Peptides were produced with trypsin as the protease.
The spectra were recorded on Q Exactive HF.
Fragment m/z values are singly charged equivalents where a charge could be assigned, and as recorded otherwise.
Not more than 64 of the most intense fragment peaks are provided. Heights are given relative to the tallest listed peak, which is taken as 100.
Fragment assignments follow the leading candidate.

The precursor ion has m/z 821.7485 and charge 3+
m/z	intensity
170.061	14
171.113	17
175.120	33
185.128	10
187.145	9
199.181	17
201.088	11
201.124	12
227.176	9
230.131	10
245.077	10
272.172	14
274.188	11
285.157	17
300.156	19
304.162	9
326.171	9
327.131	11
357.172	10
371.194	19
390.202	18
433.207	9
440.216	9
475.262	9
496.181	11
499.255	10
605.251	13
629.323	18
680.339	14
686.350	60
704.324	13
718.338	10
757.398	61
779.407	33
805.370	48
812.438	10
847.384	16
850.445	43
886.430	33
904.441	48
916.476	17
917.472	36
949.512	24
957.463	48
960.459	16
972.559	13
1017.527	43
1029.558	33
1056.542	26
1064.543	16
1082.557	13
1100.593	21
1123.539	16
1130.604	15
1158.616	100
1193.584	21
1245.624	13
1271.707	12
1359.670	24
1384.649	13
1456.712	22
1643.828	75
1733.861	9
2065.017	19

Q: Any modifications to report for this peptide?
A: No, none.

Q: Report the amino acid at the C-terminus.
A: R, that is, arginine.

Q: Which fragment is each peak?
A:
* 175.120 = y1+
* 274.188 = y2+
* 629.323 = y5+
* 686.350 = y6+
* 886.430 = y8+
* 957.463 = y9+
* 1056.542 = y10+
* 680.339 = b6+
* 779.407 = b7+
* 390.202 = b7++
* 850.445 = b8+
* 949.512 = b9+
* 475.262 = b9++
* 1064.543 = b10+
* 1193.584 = b11+
* 300.156 = VAE internal
* 371.194 = VAEA internal

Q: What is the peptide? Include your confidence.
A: {"HNVTDLVAVDELTVAEAGPEEVR": "secure"}

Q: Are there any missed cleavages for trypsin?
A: No missed sites.

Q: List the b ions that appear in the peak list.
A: b6, b7, b8, b9, b10 and b11.